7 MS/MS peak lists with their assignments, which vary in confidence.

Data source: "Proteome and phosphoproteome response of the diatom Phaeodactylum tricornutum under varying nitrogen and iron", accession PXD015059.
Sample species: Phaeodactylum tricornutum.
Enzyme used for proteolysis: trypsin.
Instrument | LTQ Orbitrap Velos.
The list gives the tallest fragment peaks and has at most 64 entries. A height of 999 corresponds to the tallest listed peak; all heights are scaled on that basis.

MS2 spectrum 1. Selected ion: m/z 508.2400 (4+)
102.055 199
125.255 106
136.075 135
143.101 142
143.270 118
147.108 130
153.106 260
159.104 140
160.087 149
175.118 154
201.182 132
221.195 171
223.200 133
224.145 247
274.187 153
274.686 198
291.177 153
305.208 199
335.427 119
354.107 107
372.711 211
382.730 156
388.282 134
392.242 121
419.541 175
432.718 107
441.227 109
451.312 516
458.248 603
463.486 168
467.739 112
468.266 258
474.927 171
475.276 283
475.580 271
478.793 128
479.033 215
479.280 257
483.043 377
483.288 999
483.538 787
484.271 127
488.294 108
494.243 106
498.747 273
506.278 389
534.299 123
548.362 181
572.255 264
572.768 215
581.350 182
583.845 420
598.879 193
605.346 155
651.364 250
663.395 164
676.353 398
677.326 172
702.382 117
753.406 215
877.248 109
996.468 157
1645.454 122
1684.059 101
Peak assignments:
676.353  b4-98
475.276  b2-18
498.747  y9(2+)
572.255  y10(2+)
468.266  y4
753.406  y7
581.350  y5
419.541  y11(3+)
677.326  y12-17(2+)
996.468  y9
175.118  y1
274.187  y2
291.177  y5(2+)
392.242  b1
441.227  y8(2+)
432.718  y8-17(2+)
Best match: [+304.2054]-STS[+79.9663]NLM[+15.9949]DQGDIGHVR [weak, 55%]; [+304.2054]-ST[+79.9663]SNLM[+15.9949]DQGDIGHVR [weak, 45%]
From protein: Sulfate transporter (PHATRDRAFT_42556, B7FRQ0)

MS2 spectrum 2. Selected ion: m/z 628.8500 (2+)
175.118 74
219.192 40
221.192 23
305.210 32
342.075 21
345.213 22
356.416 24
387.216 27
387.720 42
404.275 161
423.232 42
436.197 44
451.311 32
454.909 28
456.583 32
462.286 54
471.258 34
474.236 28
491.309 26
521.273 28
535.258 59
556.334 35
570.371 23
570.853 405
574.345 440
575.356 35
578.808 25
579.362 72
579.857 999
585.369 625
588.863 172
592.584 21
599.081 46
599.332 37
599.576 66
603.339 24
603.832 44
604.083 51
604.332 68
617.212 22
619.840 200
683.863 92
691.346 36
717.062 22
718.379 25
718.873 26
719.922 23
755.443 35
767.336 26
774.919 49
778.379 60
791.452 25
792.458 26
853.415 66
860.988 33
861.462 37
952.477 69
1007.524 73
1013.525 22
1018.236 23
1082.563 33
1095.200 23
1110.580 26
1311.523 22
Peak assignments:
579.857  p-98(2+)
585.369  y5
574.345  b3-98
619.840  p-18(2+)
404.275  b1
175.118  y1
853.415  y7
755.443  y7-98
1082.563  b7
305.210  cleaved tag
491.309  b2
Best match: [+304.2054]-VST[+79.9663]PSLLR [moderate, 80%]

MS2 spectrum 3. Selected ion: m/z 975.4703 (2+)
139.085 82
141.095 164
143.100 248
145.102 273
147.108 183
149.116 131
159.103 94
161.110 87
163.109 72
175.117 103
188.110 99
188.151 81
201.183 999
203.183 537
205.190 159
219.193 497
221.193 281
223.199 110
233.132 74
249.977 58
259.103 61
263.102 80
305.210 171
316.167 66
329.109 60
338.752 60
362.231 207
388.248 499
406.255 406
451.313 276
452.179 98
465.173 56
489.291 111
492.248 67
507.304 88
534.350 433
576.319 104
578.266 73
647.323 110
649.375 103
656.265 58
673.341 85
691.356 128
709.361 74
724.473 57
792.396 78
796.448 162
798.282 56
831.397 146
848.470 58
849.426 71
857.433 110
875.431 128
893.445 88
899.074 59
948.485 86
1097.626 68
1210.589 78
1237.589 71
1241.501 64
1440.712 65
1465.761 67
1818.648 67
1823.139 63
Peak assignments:
534.350  y2-64
406.255  b1
451.313  y1
305.210  cleaved tag
796.448  y4-64
691.356  b4-18
489.291  b2-18
576.319  b3-18
649.375  y3-64
893.445  b6-98
507.304  b2
673.341  y9-98(2+)
792.396  b5-98
709.361  b4
Best match: [+304.2054]-TTSDT[+79.9663]TVFDM[+15.9949]K[+304.2054] [weak, 60%]; [+304.2054]-TTS[+79.9663]DTTVFDM[+15.9949]K[+304.2054] [very weak, 25%]; [+304.2054]-TTSDTT[+79.9663]VFDM[+15.9949]K[+304.2054] [very weak, 15%]
From protein: Uncharacterized protein (PHATRDRAFT_49053, B7G9C2)

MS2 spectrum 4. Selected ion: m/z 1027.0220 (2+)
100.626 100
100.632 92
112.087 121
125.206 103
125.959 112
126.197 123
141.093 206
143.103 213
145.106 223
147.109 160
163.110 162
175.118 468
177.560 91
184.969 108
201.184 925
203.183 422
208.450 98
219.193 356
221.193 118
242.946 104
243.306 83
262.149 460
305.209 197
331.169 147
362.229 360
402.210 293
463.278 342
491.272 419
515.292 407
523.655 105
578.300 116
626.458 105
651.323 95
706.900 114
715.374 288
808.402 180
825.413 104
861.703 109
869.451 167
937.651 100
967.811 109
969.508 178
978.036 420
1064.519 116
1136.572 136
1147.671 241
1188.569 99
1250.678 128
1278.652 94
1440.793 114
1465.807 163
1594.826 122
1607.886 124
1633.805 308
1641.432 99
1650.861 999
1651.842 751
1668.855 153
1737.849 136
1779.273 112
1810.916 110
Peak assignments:
175.118  y1
262.149  y2
978.036  p-98(2+)
491.272  b2
515.292  y5-98
362.229  b1
463.278  a2
402.210  y4-98
715.374  y7-98
1147.671  y8-98
305.209  cleaved tag
808.402  b5
331.169  y3-98
1607.886  b10-17
112.087  imm R-17
578.300  b3
1440.793  b8
Best match: [+304.2054]-GESTEK[+304.2054]AELAS[+79.9663]SR [strong, 95%]; [+304.2054]-GESTEK[+304.2054]AELASS[+79.9663]R [very weak, 5%]
Chemical formula: C68[13C]14H142N23[15N]2O33P | Bonds covered: 7 of 12 | From protein: Uncharacterized protein (PTTT1_LOCUS16745, A0A8J9SJL1)

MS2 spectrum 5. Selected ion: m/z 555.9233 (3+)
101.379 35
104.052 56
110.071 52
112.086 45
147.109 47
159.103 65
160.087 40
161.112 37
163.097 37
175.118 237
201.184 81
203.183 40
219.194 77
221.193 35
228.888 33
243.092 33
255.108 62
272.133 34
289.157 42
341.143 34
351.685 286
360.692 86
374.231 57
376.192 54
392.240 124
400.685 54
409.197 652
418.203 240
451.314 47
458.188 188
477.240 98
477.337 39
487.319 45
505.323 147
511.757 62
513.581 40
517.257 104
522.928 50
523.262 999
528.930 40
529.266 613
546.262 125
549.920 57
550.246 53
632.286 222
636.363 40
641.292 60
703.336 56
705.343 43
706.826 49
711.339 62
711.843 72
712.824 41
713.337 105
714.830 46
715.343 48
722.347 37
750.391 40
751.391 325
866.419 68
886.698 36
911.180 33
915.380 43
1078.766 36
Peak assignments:
523.262  p-98(3+)
409.197  y7-98(2+)
751.391  b4
351.685  y6-98(2+)
175.118  y1
458.188  y7(2+)
505.323  b2
546.262  y5-98
392.240  b1
477.240  y4
866.419  b5
511.757  b6(2+)
549.920  p-18(3+)
104.052  imm M
376.192  y3
550.246  p-17(3+)
487.319  b2-18
112.086  imm R-17
915.380  y7
289.157  y2
636.363  b3
477.337  a2
272.133  y2-17
Best match: [+304.2054]-SLMDDRS[+79.9663]TSNR [strong, 90%]; [+304.2054]-SLMDDRST[+79.9663]SNR [very weak, 5%]
Chemical formula: C55[13C]7H109N21[15N]O27PS | Bonds covered: 10 of 10

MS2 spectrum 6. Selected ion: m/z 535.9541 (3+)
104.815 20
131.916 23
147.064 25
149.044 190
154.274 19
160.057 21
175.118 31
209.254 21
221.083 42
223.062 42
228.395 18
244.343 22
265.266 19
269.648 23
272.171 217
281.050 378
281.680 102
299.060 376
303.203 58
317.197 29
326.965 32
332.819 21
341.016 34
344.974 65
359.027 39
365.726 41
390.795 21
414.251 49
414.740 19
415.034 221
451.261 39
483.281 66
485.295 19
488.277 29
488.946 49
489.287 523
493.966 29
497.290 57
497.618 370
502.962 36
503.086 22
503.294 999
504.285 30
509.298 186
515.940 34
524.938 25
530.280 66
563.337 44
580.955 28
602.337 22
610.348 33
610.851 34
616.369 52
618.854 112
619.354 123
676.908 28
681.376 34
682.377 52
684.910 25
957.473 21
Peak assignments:
503.294  p-98(3+)
272.171  y2
619.354  b9-98(2+) M+1
618.854  b9-98(2+)
281.680  b2(2+)
530.280  p-17(3+)
497.290  y4-98
616.369  b3-17
414.251  b5(2+)
365.726  b4(2+)
681.376  y6-98
175.118  y1
317.197  b3(2+)
Best match: [+304.2054]-TRAPPPSRS[+79.9663]PR [strong, 95%]
Chemical formula: C58[13C]7H113N23[15N]O21P | Bonds covered: 6 of 10 | From protein: PDZ domain-containing protein (PHATRDRAFT_50157, B7GD52)

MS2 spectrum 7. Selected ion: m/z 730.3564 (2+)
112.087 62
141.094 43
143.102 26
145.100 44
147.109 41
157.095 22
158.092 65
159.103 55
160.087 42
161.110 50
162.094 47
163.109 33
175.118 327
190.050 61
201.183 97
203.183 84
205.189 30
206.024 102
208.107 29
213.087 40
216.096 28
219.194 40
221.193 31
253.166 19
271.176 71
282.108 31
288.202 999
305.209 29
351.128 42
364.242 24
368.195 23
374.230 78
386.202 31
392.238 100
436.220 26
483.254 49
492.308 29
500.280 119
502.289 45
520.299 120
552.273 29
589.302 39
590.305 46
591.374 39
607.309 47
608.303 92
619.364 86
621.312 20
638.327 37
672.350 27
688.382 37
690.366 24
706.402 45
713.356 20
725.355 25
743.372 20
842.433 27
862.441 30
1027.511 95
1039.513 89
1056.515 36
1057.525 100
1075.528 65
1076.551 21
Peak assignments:
288.202  y2
175.118  y1
520.299  b2
500.280  y4
392.238  b1
619.364  b3
271.176  y2-17
158.092  y1-17
112.087  imm R-17
483.254  y4-17
706.402  b4
502.289  b2-18
213.087  internal-PD
591.374  a3
688.382  b4-18
386.202  y3-17
862.441  b6-98
305.209  cleaved tag
492.308  a2
842.433  y8-98
364.242  a1
743.372  y7-98
Best match: [+304.2054]-SQVSSS[+79.9663]PDLR [moderate, 80%]; [+304.2054]-SQVSS[+79.9663]SPDLR [very weak, 15%]
From protein: WW domain-containing protein (PHATRDRAFT_49065, B7G9D5)